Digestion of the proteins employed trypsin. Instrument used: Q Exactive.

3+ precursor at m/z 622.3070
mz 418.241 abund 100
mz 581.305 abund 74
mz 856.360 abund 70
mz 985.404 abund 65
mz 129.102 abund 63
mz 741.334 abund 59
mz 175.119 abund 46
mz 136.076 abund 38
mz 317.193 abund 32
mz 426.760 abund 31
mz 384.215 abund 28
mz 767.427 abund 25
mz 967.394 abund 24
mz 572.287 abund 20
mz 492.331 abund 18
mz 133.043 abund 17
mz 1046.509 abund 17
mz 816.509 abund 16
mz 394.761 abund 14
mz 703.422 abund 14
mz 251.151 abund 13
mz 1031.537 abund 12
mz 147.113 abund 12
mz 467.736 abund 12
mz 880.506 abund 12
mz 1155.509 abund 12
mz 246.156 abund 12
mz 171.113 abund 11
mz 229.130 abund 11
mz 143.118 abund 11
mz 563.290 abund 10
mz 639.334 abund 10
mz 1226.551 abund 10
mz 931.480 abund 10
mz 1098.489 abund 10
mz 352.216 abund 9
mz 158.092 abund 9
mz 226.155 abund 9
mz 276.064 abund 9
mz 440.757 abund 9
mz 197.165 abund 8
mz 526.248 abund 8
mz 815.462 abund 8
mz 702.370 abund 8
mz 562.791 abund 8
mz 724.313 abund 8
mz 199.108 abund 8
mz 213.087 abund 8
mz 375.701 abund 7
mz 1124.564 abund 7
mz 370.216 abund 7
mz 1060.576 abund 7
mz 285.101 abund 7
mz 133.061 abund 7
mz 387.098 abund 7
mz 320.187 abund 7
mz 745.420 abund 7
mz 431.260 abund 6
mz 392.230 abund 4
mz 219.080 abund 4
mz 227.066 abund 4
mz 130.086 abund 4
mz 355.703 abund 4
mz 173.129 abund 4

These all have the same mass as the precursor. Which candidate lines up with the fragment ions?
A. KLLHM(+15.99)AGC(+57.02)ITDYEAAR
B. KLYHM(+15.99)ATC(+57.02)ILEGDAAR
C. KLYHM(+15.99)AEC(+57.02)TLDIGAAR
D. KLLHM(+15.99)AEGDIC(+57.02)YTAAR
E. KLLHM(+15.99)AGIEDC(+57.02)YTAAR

Select E (KLLHM(+15.99)AGIEDC(+57.02)YTAAR).

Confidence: firm, 99%
Ions assigned:
175.119: y1
246.156: y2
317.193: y3
418.241: y4
581.305: y5
741.334: y6
856.360: y7
985.404: y8
1098.489: y9
1155.509: y10
1226.551: y11
492.331: b4
320.187: b5++
355.703: b6++
767.427: b7
384.215: b7++
880.506: b8
440.757: b8++
562.791: b10++
158.092: y1-NH3
229.130: y2-NH3
563.290: y5-H2O
724.313: y6-NH3
967.394: y8-H2O
703.422: b7-CH4SO
375.701: b7-NH3++
816.509: b8-CH4SO
1060.576: b10-CH4SO
143.118: GI-CO internal
171.113: GI internal
219.080: M(+15.99)A internal
251.151: LH internal
276.064: DC(+57.02) internal
285.101: HM(+15.99) internal
133.043: C(cam) immonium
136.076: Y immonium